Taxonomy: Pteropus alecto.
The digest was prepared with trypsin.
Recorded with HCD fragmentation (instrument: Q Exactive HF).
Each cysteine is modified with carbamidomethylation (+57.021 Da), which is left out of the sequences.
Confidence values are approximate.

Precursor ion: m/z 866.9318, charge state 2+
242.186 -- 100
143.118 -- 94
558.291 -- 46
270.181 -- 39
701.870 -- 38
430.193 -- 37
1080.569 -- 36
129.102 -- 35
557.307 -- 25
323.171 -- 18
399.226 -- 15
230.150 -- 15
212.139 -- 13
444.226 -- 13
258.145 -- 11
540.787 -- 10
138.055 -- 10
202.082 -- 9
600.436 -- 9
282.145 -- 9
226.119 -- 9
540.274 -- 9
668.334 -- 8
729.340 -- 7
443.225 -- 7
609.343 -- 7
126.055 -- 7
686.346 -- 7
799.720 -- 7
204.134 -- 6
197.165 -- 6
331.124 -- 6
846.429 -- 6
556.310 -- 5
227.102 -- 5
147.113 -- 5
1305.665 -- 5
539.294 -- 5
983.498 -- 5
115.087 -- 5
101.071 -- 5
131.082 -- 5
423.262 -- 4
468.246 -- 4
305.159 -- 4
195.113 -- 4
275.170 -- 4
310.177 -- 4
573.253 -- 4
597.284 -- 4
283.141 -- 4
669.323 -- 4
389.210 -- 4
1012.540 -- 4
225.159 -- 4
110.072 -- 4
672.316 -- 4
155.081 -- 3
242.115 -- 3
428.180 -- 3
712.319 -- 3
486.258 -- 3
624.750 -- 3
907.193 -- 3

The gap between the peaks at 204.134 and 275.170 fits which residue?
A difference of 71.036 is observed; it matches alanine (A), residue mass 71.037.

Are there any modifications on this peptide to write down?
No.

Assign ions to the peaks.
m/z 101.071: immonium Q
m/z 129.102: y1-H2O
m/z 147.113: y1
m/z 202.082: b2
m/z 204.134: y2
m/z 258.145: y3-NH3
m/z 275.170: y3
m/z 283.141: internal PAN
m/z 323.171: internal PPQ
m/z 331.124: b3
m/z 389.210: y4
m/z 428.180: b4
m/z 443.225: y5-NH3
m/z 540.274: y6-NH3
m/z 540.787: y11^2+
m/z 557.307: y6
m/z 668.334: y7-H2O
m/z 669.323: y7-NH3
m/z 686.346: y7
m/z 701.870: y14^2+
m/z 983.498: y10
m/z 1080.569: y11
m/z 1305.665: y13

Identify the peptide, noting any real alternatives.
SNEPPQPPVTEPANAGK
Probability: 99%

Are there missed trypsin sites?
No missed cleavages.

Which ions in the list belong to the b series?
b2, b3 and b4.

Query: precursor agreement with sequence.
We calculate m/z 866.9287, so the error is +3.6 ppm.